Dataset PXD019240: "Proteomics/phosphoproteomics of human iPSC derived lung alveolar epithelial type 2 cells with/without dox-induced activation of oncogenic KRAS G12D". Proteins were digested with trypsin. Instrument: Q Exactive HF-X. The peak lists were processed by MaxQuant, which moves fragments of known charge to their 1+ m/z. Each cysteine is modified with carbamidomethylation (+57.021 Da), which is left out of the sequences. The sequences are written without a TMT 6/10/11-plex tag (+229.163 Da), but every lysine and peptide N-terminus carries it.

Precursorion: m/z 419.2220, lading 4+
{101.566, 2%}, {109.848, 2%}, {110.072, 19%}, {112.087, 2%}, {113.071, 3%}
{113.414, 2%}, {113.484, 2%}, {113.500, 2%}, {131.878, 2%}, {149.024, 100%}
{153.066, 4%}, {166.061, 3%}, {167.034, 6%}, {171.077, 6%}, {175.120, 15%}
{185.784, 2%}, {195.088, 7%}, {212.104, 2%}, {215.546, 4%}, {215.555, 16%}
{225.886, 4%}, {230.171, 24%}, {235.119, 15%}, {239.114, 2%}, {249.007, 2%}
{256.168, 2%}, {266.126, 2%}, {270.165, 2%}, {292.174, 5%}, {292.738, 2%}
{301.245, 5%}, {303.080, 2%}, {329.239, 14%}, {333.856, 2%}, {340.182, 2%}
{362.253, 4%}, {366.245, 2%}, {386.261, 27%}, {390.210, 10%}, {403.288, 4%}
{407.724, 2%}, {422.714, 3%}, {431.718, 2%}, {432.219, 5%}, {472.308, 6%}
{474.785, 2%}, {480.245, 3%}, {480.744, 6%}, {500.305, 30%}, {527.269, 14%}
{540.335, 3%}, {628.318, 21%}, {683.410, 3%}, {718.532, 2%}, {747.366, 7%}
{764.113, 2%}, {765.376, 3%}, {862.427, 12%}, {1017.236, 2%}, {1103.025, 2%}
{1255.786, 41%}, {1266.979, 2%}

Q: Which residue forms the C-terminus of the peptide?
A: R = arginine.

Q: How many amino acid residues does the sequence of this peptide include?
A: Number of residues: 15.

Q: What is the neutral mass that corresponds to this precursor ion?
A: It comes to 1672.859 Da, via (m/z − 1.00728) × 4.

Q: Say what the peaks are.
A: 175.120 y1, 390.210 y4, 527.269 y5, 628.318 y6, 765.376 y7, 862.427 y8, 431.718 y8++, 480.245 y9++, 329.239 b1, 386.261 b2, 500.305 b3, 747.366 y7-H2O, 422.714 y8-H2O++, 301.245 a1, 472.308 a3, 212.104 internal GGP, 266.126 internal HGA, 110.072 imm(H), 112.087 imm(R-NH3), 230.171 cleaved tag

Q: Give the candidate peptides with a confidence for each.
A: VGNTGGPPHTHGASR
Match confidence: 99%